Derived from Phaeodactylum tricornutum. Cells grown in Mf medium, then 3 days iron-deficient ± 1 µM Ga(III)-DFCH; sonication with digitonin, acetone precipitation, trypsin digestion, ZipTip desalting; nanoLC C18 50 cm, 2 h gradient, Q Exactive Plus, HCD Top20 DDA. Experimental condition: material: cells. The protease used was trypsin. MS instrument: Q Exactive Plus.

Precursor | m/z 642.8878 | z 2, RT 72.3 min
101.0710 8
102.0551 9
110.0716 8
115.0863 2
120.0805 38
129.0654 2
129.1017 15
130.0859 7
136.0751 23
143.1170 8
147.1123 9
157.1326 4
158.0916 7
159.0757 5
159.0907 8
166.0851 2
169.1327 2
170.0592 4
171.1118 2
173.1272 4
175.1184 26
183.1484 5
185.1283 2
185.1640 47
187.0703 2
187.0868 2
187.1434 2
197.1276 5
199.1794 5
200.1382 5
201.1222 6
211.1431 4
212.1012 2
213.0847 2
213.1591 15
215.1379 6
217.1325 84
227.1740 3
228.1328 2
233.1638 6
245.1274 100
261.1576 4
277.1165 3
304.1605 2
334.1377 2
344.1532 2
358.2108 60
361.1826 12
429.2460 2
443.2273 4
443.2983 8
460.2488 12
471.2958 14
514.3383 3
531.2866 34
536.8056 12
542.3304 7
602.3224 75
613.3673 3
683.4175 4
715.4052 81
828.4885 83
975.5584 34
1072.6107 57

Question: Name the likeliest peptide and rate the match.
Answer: LVPFLLAAVGER, confident

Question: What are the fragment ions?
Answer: Imm-E 102.0551 | Imm-F 120.0805 | int AV-CO 143.1170 | int LA-CO 157.1326 | y1-NH3+ 158.0916 | int GE-CO 159.0757 | int VP-CO 169.1327 | int AV 171.1118 | y1+ 175.1184 | int LA 185.1283 | a2+ 185.1640 | int GE 187.0703 | int VP 197.1276 | int LL-CO 199.1794 | b2+ 213.1591 | int PF-CO 217.1325 | int LL 227.1740 | int AVG 228.1328 | int FL-CO 233.1638 | int PF 245.1274 | int FL 261.1576 | y2+ 304.1605 | y3-NH3+ 344.1532 | y7++ 358.2108 | y3+ 361.1826 | y4-NH3+ 443.2273 | y4+ 460.2488 | int PFLL 471.2958 | y5+ 531.2866 | y10++ 536.8056 | int PFLLA 542.3304 | y6+ 602.3224 | int PFLLAA 613.3673 | y7+ 715.4052 | y8+ 828.4885 | y9+ 975.5584 | y10+ 1072.6107

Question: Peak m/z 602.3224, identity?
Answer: The ion at m/z 602.3224 is y6+, corresponding to the last 6 residues (AAVGER), charge 1+.

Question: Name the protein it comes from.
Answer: Ankyrin repeat protein (PTTT1_LOCUS44242, A0A8J9TDB3), residues 398 to 409.

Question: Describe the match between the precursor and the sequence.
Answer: The computed m/z is 642.8874; the error is therefore +0.7 ppm.

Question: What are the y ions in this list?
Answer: y1, y2, y3, y4, y5, y6, y7, y8, y9 and y10.